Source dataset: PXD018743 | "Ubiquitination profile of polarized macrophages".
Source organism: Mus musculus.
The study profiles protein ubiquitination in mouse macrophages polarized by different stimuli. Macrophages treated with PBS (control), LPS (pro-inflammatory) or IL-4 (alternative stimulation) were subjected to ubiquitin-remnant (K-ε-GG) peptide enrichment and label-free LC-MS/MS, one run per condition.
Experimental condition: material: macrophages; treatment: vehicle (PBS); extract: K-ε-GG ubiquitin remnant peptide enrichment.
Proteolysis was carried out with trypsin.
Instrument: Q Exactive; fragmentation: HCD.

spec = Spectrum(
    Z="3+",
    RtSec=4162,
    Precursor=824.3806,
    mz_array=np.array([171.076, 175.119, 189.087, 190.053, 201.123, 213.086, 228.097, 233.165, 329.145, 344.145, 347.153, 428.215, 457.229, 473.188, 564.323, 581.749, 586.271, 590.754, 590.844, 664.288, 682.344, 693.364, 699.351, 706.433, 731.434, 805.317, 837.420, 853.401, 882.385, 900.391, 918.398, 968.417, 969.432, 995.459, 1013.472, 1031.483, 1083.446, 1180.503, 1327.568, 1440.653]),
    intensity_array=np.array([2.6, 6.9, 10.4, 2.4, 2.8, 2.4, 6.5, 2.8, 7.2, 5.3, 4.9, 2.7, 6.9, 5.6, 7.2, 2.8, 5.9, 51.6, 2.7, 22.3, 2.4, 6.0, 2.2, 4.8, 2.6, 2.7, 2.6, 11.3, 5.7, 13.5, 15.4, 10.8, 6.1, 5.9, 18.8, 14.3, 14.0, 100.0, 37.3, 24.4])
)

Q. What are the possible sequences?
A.
  TSGTVEDDLIIFPDDC(cam)EFK(gg)R [99%]

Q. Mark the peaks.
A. 1180.503 [y8]; 590.754 [y8(2+)]; 1327.568 [y9]; 1440.653 [y10]; 664.288 [y9(2+)]; 1013.472 [y15(2+)]; 918.398 [b9]; 1031.483 [b10]; 1083.446 [y7]; 900.391 [b9-H2O]; 853.401 [y5]; 968.417 [y6]; 189.087 [b2]; 329.145 [b4-H2O]; 564.323 [y3]; 457.229 [DDLI internal]; 175.119 [y1]; 228.097 [b3-H2O]; 693.364 [y4]; 473.188 [EDDL internal]; 344.145 [VED internal]; 347.153 [b4]; 201.123 [TV internal]; 581.749 [y8-H2O(2+)]; 428.215 [b5-H2O]; 805.317 [b8]; 171.076 [b2-H2O]; 213.086 [PD internal]

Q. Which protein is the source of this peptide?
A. Proteasomal ubiquitin receptor ADRM1 (Adrm1, Q9JKV1), residues 65 to 84; it is shared, with other genes numbering 1.